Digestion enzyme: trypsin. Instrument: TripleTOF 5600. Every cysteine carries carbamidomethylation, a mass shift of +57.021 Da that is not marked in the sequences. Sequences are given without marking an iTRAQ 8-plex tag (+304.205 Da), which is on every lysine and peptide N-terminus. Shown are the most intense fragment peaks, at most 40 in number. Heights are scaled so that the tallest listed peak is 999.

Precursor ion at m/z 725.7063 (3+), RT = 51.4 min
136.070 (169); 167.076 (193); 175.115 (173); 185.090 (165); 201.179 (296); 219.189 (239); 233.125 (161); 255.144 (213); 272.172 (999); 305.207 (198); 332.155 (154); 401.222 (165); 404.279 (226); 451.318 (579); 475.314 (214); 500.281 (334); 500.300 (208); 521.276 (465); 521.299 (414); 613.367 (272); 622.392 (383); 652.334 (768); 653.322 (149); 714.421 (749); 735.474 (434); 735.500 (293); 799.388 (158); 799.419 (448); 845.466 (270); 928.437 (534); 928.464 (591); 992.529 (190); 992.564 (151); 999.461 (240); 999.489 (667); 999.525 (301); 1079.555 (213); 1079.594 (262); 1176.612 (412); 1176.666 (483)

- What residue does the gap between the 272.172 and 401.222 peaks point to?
  A residue mass of 129.043, that of glutamate (E), matches the observed gap of 129.050.

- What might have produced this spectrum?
  SEMFEAPSFMTLVEPR
Estimated confidence: 99%

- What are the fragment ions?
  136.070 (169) n/a; 167.076 (193) n/a; 175.115 (173) n/a; 185.090 (165) n/a; 201.179 (296) n/a; 219.189 (239) n/a; 233.125 (161) n/a; 255.144 (213) y2-NH3; 272.172 (999) y2; 305.207 (198) n/a; 332.155 (154) n/a; 401.222 (165) y3; 404.279 (226) n/a; 451.318 (579) n/a; 475.314 (214) n/a; 500.281 (334) y4; 500.300 (208) n/a; 521.276 (465) n/a; 521.299 (414) n/a; 613.367 (272) y5; 622.392 (383) n/a; 652.334 (768) b3; 653.322 (149) n/a; 714.421 (749) y6; 735.474 (434) n/a; 735.500 (293) n/a; 799.388 (158) b4; 799.419 (448) n/a; 845.466 (270) y7; 928.437 (534) b5; 928.464 (591) n/a; 992.529 (190) y8; 992.564 (151) n/a; 999.461 (240) n/a; 999.489 (667) b6; 999.525 (301) n/a; 1079.555 (213) y9; 1079.594 (262) n/a; 1176.612 (412) y10; 1176.666 (483) n/a

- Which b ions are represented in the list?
  b3, b4, b5 and b6.

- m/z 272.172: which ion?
  Ion: y2. m/z: 272.172. Corresponds to the last 2 residues (PR), charge 1+.

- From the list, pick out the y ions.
  y2, y3, y4, y5, y6, y7, y8, y9 and y10.